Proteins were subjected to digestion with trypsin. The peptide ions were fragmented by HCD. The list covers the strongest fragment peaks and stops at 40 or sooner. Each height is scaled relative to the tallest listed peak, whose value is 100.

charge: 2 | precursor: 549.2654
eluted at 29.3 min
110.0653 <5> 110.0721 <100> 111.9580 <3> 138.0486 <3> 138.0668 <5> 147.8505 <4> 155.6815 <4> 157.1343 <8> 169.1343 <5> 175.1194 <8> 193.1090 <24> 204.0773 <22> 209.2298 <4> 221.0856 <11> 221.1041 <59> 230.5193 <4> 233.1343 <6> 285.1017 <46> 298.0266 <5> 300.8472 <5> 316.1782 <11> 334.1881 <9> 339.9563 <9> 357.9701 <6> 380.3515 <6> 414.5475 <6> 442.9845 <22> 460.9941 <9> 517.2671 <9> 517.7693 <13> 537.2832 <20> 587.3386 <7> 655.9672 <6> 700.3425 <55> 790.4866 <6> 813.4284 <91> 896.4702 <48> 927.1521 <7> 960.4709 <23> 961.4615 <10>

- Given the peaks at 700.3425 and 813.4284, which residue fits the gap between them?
  The residue mass of leucine or isoleucine (L/I) is 113.0841, which matches the gap of 113.0859.

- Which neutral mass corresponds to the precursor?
  It is 1096.516 Da, since (m/z − 1.00728) × 2 gives that value.

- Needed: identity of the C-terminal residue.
  Arginine, i.e. R.

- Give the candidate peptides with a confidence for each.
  {"HM(ox)IYTFGGR": 0.99}

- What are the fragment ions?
  110.07 H immonium, 813.43 y_7, 221.10 b_2-CH4SO, 700.34 y_6, 896.47 y_8-CH4SO, 285.10 b_2, 960.47 y_8, 537.28 y_5, 517.27 prec-CH4SO^2, 334.19 b_3-CH4SO, 175.12 y_1

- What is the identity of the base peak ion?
  Peak m/z 110.0721 -> H immonium: the immonium ion of histidine.